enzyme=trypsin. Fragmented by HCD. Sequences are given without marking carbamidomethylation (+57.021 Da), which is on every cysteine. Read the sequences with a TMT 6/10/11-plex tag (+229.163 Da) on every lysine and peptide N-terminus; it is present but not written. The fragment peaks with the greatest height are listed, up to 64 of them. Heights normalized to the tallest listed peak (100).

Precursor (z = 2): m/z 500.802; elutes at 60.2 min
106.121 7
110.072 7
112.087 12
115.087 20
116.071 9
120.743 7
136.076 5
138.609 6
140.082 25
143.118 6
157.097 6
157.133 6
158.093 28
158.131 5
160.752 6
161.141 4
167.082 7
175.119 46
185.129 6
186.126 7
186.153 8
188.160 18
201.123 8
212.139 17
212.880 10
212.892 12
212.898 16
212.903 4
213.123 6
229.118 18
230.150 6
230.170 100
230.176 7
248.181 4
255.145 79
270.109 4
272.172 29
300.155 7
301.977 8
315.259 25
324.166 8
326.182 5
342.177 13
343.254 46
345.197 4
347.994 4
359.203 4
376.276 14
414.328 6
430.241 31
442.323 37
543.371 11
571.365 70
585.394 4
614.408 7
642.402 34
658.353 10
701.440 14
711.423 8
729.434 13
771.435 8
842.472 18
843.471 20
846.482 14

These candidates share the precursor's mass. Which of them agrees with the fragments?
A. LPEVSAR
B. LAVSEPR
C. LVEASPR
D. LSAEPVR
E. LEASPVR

Selected: C, LVEASPR. Matching b and y ions: 3 for A, 5 for B, 10 for C, 3 for D and 3 for E.

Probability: 99%
What each peak is: 175.119 y1 | 272.172 y2 | 359.203 y3 | 430.241 y4 | 658.353 y6 | 343.254 b1 | 442.323 b2 | 571.365 b3 | 642.402 b4 | 729.434 b5 | 158.093 y1-NH3 | 255.145 y2-NH3 | 342.177 y3-NH3 | 711.423 b5-H2O | 315.259 a1 | 414.328 a2 | 543.371 a3 | 614.408 a4 | 701.440 a5 | 201.123 internal VE-CO | 229.118 internal VE | 300.155 internal VEA | 112.087 Imm-R-NH3 | 230.170 tag ion